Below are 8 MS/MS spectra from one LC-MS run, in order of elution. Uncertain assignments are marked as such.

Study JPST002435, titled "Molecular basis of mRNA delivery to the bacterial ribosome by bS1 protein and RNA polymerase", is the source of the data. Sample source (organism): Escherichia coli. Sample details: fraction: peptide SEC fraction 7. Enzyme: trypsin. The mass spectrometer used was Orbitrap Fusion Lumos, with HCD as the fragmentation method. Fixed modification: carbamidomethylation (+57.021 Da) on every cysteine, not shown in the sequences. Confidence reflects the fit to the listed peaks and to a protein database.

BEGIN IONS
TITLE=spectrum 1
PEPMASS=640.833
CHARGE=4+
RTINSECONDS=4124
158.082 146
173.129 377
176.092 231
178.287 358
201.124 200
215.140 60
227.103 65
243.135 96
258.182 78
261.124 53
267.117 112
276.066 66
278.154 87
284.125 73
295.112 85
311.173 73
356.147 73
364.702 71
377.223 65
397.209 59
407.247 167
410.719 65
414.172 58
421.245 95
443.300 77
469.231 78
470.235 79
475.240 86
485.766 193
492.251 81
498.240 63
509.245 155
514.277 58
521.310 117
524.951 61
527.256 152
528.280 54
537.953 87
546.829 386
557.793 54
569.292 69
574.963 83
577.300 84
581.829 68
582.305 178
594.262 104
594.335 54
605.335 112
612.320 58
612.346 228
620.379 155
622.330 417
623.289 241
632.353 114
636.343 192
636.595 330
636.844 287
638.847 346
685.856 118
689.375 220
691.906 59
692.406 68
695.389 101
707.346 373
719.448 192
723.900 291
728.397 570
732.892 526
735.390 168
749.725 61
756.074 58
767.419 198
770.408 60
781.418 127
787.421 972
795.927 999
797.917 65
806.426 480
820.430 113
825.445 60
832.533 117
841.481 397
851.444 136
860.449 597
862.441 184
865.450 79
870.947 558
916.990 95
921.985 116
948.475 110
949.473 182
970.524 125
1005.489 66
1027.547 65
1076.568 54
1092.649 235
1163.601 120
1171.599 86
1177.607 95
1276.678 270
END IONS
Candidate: MYLGELIEFSNTDDLFTKPAKK
Chance of being right: 90%
Measured neutral mass: 2559.303 Da
Explained peaks:
| m/z | ion |
|---|---|
| 258.182 | y2-NH3 |
| 267.117 | a2 |
| 295.112 | b2 |
| 377.223 | int FTK |
| 443.300 | y4 |
| 537.953 | y14+++ |
| 581.829 | y10++ |
| 594.262 | b5 |
| 632.353 | y11++ |
| 689.375 | y12++ |
| 707.346 | b6 |
| 732.892 | y13++ |
| 756.074 | y20+++ |
| 797.917 | y14-NH3++ |
| 806.426 | y14++ |
| 820.430 | b7 |
| 862.441 | y15-NH3++ |
| 870.947 | y15++ |
| 949.473 | b8 |

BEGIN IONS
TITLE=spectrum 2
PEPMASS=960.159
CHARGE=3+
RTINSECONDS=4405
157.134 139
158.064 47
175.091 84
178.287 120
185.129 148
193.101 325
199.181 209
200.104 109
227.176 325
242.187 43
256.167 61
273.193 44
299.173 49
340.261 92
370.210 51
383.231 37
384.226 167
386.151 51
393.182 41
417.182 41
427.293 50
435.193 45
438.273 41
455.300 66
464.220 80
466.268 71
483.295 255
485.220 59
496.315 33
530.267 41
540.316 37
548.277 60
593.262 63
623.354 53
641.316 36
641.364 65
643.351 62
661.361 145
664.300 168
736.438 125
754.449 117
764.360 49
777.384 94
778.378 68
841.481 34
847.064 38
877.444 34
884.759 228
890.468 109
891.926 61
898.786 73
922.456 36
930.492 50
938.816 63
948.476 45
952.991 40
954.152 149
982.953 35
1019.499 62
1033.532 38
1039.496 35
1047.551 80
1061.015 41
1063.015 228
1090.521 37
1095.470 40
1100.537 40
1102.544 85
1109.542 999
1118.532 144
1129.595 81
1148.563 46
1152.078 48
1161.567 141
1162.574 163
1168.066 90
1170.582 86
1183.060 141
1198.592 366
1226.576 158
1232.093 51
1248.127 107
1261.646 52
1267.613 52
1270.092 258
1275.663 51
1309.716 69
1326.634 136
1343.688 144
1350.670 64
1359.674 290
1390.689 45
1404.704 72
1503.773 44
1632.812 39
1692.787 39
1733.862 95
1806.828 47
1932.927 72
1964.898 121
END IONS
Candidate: no confident match
Measured neutral mass: 2877.455 Da

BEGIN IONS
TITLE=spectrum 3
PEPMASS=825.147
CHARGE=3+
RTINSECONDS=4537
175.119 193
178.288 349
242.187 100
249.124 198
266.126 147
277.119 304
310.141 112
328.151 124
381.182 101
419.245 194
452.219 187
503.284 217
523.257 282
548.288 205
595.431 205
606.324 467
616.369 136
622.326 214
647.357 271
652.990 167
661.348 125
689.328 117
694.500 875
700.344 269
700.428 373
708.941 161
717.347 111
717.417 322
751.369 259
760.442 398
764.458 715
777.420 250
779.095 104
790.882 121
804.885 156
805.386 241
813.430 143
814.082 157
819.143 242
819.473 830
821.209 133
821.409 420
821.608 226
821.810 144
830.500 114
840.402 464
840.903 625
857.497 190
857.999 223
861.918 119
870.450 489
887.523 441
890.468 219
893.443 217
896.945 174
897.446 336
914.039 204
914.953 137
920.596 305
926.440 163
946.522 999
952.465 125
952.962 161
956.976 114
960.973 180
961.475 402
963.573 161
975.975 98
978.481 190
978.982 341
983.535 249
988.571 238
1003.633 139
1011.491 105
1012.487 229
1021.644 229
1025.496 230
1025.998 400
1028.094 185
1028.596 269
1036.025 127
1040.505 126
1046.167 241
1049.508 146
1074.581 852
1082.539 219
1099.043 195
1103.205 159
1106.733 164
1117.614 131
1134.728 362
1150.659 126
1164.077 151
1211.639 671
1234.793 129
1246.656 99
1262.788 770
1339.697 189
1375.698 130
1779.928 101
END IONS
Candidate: RVLIIVPETLQHQWLVEMLR
Chance of being right: 99%
Measured neutral mass: 2472.419 Da
Explained peaks:
| m/z | ion |
|---|---|
| 175.119 | y1 |
| 266.126 | int QH |
| 310.141 | int PET-H2O |
| 328.151 | int PET |
| 419.245 | y3 |
| 548.288 | y4 |
| 595.431 | b5 |
| 606.324 | y9++ |
| 647.357 | y5 |
| 661.348 | y10-H2O++ |
| 694.500 | b6 |
| 700.428 | b12++ |
| 760.442 | y6 |
| 764.458 | b13++ |
| 777.420 | y12++ |
| 819.143 | parent-H2O+++ |
| 819.473 | parent-NH3+++ |
| 857.497 | b14++ |
| 857.999 | b14++ iso1 |
| 890.468 | y14++ |
| 914.039 | b15++ |
| 920.596 | b8 |
| 946.522 | y7 |
| 963.573 | b16++ |
| 1003.633 | b9-H2O |
| 1021.644 | b9 |
| 1028.094 | b17++ |
| 1028.596 | b17++ iso1 |
| 1074.581 | y8 |
| 1106.733 | a10 |
| 1134.728 | b10 |
| 1150.659 | y19-NH3++ |
| 1211.639 | y9 |
| 1234.793 | a11 |
| 1262.788 | b11 |
| 1339.697 | y10 |
| 1779.928 | y14 |

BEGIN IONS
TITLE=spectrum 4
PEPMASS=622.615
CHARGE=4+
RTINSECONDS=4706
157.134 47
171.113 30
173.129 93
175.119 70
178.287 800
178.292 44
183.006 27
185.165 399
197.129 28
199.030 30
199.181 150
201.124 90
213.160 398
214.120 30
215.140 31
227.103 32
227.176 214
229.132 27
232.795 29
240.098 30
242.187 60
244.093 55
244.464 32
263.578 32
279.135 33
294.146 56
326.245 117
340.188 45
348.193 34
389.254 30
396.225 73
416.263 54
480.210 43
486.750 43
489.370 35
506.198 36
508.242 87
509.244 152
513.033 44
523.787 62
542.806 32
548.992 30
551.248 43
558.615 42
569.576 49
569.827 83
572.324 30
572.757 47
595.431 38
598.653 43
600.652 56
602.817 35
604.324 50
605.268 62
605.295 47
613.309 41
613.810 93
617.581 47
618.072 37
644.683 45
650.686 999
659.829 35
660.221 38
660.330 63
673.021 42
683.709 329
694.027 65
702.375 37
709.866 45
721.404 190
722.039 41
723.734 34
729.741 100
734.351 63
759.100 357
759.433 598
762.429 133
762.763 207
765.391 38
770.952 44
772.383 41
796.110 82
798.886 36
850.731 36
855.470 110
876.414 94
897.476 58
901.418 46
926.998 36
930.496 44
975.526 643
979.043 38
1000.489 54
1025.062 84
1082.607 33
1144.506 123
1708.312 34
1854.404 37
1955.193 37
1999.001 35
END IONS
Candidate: VLIIVPE[Methyl]TLQHQWLVEMLRR
Chance of being right: 35%
Other candidates: none of these (confidence 65%)
Measured neutral mass: 2486.431 Da
Explained peaks:
| m/z | ion |
|---|---|
| 175.119 | y1 |
| 185.165 | a2 |
| 213.160 | b2 |
| 326.245 | b3 |
| 340.188 | int VPE[Methyl] |
| 542.806 | y8-H2O++ |
| 569.576 | y18++++ |
| 569.827 | y18++++ iso1 |
| 650.686 | y15+++ |
| 683.709 | y16+++ |
| 721.404 | y17+++ |
| 759.100 | y18+++ |
| 759.433 | y18+++ iso1 |
| 855.470 | y13++ |
| 926.998 | y14++ |
| 975.526 | y15++ |
| 1025.062 | y16++ |

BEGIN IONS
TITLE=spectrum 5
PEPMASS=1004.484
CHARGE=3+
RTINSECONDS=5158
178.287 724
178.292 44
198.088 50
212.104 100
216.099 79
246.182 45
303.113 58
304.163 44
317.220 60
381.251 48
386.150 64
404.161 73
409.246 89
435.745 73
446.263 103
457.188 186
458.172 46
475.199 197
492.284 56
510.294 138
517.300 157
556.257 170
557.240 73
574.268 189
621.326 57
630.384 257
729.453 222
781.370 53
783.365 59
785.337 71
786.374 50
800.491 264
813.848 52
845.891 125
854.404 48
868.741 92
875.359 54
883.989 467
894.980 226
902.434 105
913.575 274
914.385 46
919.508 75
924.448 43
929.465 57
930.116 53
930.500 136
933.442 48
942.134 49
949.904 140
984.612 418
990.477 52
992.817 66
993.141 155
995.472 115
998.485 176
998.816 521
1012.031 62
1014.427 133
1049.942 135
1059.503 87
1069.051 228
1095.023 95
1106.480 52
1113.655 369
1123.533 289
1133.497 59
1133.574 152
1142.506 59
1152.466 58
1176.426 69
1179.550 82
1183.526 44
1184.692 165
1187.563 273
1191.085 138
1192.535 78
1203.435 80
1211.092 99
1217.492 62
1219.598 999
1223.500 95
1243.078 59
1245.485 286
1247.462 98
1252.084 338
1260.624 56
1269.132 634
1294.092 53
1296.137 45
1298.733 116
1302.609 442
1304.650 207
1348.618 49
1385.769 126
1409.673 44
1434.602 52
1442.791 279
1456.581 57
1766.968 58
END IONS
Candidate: no peptide assigned
Measured neutral mass: 3010.430 Da

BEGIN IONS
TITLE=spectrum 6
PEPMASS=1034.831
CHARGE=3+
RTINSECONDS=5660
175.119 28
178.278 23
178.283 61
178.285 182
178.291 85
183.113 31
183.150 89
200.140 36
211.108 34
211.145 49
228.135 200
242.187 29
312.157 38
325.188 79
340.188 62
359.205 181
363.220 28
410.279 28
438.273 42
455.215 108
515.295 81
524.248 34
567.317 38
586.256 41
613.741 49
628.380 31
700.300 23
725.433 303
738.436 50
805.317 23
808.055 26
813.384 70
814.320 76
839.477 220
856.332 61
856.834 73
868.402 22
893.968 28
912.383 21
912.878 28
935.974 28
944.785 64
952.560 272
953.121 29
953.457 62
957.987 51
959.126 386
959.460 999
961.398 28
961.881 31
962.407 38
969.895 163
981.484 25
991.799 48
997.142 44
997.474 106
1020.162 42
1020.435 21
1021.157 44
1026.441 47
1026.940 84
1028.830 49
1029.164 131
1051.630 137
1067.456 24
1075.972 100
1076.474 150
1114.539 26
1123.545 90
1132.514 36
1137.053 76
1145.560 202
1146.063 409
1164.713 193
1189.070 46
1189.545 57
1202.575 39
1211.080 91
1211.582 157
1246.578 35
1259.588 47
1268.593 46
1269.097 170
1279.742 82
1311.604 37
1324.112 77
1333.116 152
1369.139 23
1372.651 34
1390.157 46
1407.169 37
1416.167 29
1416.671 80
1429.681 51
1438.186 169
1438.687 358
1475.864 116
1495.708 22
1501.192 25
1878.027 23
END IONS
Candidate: INPIEDMPYDENGTPVDIVLNPLGVPSR and a calcium ion in place of two protons (+37.947 Da), position not fixed by the fragments
Chance of being right: 90%
Measured neutral mass: 3101.471 Da
Explained peaks:
| m/z | ion |
|---|---|
| 175.119 | y1 |
| 200.140 | a2 |
| 211.108 | b2-NH3 |
| 228.135 | b2 |
| 312.157 | int PVD |
| 325.188 | b3 |
| 340.188 | int PIE |
| 359.205 | y3 |
| 363.220 | y7++ |
| 410.279 | a4 |
| 438.273 | b4 |
| 455.215 | int PIED |
| 515.295 | y5 |
| 567.317 | b5 |
| 586.256 | int PIEDM |
| 628.380 | y6 |
| 725.433 | y7 |
| 738.436 | y14++ |
| 813.384 | b7 |
| 839.477 | y8 |
| 952.560 | y9 |
| 957.987 | y18++ |
| 959.126 | y26+++ |
| 959.460 | y26+++ iso1 |
| 997.142 | y27+++ |
| 997.474 | y27+++ iso1 |
| 1028.830 | parent-H2O+++ |
| 1029.164 | parent-NH3+++ |
| 1051.630 | y10 |
| 1137.053 | y21-NH3++ |
| 1145.560 | y21++ |
| 1146.063 | y21++ iso1 |
| 1164.713 | y11 |
| 1202.575 | y22-NH3++ |
| 1211.080 | y22++ |
| 1211.582 | y22++ iso1 |
| 1259.588 | y23-H2O++ |
| 1268.593 | y23++ |
| 1279.742 | y12 |
| 1324.112 | y24-H2O++ |
| 1333.116 | y24++ |
| 1429.681 | y26-NH3++ |
| 1438.186 | y26++ |
| 1438.687 | y26++ iso1 |
| 1475.864 | y14 |

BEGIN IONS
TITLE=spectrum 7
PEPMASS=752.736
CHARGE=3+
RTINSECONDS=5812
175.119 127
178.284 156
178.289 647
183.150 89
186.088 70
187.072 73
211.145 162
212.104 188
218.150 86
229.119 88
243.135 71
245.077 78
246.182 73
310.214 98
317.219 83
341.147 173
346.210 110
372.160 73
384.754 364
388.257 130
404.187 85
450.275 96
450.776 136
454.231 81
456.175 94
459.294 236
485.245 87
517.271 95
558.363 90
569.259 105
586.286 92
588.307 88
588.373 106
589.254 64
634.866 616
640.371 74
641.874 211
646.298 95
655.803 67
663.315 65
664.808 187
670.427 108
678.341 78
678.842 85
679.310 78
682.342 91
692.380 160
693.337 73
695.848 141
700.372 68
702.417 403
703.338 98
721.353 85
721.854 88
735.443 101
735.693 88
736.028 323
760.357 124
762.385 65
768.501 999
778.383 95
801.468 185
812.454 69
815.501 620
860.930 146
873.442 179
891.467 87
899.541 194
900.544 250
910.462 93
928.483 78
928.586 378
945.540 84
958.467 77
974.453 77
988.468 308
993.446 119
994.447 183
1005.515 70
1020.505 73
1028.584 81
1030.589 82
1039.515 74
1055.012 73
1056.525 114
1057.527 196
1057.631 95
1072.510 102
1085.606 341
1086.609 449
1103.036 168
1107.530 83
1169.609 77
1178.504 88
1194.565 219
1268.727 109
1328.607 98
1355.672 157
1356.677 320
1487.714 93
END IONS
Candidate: E[Methyl]M[Oxidation]LIADGIDPNELLNSLAAVK
Chance of being right: 70%
Other candidates: EM[Oxidation]LIAD[Methyl]GIDPNELLNSLAAVK (confidence 10%); none of these (confidence 20%)
Positional isomers that this scan does not fully resolve.
Measured neutral mass: 2255.186 Da
Explained peaks, assuming the first:
| m/z | ion |
|---|---|
| 246.182 | y2 |
| 317.219 | y3 |
| 341.147 | int PNE |
| 388.257 | y4 |
| 404.187 | b3 |
| 454.231 | int PNEL |
| 456.175 | int DPNE |
| 517.271 | b4 |
| 588.307 | b5 |
| 588.373 | y6 |
| 634.866 | y12++ |
| 692.380 | y13++ |
| 702.417 | y7 |
| 703.338 | b6 |
| 760.357 | b7 |
| 815.501 | y8 |
| 873.442 | b8 |
| 928.586 | y9 |
| 988.468 | b9 |
| 1057.631 | y10 |
| 1268.727 | y12 |
| 1328.607 | b12 |

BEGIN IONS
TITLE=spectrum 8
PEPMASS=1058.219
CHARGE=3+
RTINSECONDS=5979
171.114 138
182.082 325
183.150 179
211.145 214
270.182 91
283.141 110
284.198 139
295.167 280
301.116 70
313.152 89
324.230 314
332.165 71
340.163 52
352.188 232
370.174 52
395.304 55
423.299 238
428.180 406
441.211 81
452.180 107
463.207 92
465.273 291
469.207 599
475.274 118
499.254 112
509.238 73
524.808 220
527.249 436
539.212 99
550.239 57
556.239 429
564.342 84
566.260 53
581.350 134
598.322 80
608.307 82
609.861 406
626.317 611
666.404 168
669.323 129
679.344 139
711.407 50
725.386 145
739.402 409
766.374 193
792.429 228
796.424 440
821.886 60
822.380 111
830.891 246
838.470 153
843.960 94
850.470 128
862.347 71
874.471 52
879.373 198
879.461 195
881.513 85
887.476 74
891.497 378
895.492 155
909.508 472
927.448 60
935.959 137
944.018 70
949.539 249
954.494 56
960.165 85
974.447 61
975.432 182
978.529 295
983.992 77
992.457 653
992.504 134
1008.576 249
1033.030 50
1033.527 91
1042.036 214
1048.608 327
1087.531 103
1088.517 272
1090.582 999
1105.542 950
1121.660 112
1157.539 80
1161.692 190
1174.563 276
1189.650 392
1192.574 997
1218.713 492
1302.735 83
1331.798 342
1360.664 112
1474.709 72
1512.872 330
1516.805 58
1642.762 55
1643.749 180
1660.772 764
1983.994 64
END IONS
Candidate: ALM[Oxidation]MSTNNILSPANGEPIIVPSQDVVLGLY
Chance of being right: 85%
Other candidates: ALMM[Oxidation]STNNILSPANGEPIIVPSQDVVLGLY (confidence 15%)
Positional isomers that this scan does not fully resolve.
Measured neutral mass: 3171.635 Da
Explained peaks, assuming the first:
| m/z | ion |
|---|---|
| 182.082 | y1 |
| 270.182 | int VLG |
| 283.141 | int PAN |
| 284.198 | int LGL |
| 295.167 | y2 |
| 301.116 | int NGE |
| 313.152 | int PSQ |
| 324.230 | int PII |
| 332.165 | b3 |
| 340.163 | int PANG |
| 352.188 | y3 |
| 370.174 | int SPAN |
| 423.299 | int PIIV |
| 428.180 | int PSQD |
| 463.207 | b4 |
| 465.273 | y4 |
| 469.207 | int PANGE |
| 527.249 | int PSQDV |
| 550.239 | b5 |
| 564.342 | y5 |
| 566.260 | int PANGEP |
| 626.317 | int PSQDVV |
| 862.347 | b8-NH3 |
| 879.373 | b8 |
| 974.447 | b9-H2O |
| 975.432 | b9-NH3 |
| 992.457 | b9 |
| 1087.531 | b10-H2O |
| 1088.517 | b10-NH3 |
| 1090.582 | y10 |
| 1105.542 | b10 |
| 1174.563 | b11-H2O |
| 1189.650 | y11 |
| 1192.574 | b11 |
| 1302.735 | y12 |
| 1360.664 | b13 |
| 1474.709 | b14 |
| 1512.872 | y14 |
| 1642.762 | b16-H2O |
| 1643.749 | b16-NH3 |
| 1660.772 | b16 |
| 1983.994 | b19 |